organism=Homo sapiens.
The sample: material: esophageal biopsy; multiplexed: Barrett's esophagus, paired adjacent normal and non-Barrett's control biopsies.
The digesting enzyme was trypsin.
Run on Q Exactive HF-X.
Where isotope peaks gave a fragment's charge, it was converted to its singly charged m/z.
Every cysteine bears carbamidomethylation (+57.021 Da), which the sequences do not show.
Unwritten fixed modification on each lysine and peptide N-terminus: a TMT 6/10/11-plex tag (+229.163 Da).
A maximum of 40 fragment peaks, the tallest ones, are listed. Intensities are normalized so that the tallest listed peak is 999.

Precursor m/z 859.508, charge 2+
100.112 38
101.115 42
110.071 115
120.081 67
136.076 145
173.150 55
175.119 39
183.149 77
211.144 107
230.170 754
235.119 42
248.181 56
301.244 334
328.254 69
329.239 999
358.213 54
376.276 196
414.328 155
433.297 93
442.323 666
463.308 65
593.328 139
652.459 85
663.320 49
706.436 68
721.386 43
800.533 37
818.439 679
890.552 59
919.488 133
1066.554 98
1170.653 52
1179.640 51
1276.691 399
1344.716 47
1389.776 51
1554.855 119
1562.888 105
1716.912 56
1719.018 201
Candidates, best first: {"VIPLFTPQCGK": "99%"}
Modifications: only the fixed ones
Molecular formula: C74[13C]8H134N16[15N]2O19S
Theoretical neutral mass: 1717.0002 Da
Cleavages seen: 10 of 10
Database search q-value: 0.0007
Measured neutral mass: 1717.001 Da
Order taken from the database: none
Peak labels: Imm-F = 120.081; int(IP-CO) = 183.149; int(IP) = 211.144; whole tag = 230.170; a1 = 301.244; b1 = 329.239; int(PLF) = 358.213; y1 = 376.276; a2 = 414.328; y2 = 433.297; b2 = 442.323; y3 = 593.328; b4 = 652.459; y4 = 721.386; y5 = 818.439; y6 = 919.488; y7 = 1066.554; y8 = 1179.640; y9 = 1276.691; y10 = 1389.776